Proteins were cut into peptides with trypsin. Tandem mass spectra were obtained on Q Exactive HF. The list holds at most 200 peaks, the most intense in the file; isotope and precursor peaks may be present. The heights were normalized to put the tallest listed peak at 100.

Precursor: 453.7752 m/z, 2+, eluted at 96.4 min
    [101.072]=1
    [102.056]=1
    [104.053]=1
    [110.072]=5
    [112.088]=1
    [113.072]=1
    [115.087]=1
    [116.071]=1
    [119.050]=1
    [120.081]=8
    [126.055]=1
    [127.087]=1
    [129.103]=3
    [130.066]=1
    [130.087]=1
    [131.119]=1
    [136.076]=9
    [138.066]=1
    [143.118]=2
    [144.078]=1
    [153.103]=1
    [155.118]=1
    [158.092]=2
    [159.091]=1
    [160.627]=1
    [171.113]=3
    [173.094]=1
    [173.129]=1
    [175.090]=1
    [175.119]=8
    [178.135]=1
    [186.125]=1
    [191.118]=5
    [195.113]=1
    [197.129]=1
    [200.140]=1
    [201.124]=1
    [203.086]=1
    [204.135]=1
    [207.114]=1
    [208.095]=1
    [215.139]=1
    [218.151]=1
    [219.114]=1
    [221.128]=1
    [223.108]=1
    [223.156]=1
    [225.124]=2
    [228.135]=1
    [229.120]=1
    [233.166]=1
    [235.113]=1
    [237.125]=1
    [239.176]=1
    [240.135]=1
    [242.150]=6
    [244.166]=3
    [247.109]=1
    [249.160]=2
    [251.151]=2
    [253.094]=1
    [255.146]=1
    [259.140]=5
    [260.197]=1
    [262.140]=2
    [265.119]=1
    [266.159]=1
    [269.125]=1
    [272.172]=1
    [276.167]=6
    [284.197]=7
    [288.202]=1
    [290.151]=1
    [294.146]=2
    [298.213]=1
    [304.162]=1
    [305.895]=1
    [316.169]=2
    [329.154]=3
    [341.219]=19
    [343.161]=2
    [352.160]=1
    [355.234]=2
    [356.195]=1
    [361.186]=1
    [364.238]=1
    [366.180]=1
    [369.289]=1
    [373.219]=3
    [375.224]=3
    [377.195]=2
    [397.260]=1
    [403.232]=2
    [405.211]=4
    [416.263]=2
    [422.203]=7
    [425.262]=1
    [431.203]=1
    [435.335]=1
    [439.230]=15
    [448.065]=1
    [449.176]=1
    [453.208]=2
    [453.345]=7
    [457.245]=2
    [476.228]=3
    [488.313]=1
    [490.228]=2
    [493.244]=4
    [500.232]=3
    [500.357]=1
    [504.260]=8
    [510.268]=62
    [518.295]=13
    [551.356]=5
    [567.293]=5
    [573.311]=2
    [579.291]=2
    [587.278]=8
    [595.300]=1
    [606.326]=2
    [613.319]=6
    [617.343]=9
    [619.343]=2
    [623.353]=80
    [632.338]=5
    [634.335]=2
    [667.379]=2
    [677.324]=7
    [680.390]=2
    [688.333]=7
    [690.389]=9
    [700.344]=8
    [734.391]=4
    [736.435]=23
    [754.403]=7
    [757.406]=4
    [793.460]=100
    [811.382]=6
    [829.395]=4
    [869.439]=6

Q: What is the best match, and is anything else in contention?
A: LGLLAYTR
P(correct): 99%

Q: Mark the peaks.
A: {"175.119": "y1", "276.167": "y2", "439.230": "y3", "510.268": "y4", "623.353": "y5", "736.435": "y6", "793.460": "y7", "171.113": "b2", "284.197": "b3", "158.092": "y1-NH3", "259.140": "y2-NH3", "422.203": "y3-NH3", "493.244": "y4-NH3", "606.326": "y5-NH3", "153.103": "b2-H2O", "143.118": "a2", "237.125": "int. YT-CO", "247.109": "int. YT-H2O", "265.119": "int. YT", "298.213": "int. LLA", "355.234": "int. GLLA", "112.088": "imm(R-NH3)", "136.076": "imm(Y)"}

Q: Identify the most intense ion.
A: What appears at m/z 793.460 is y7, namely the last 7 residues (GLLAYTR), charge 1+.

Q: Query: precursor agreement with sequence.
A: The calculated value is m/z 453.7740, and the resulting error is +2.6 ppm.

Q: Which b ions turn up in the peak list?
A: b2 and b3.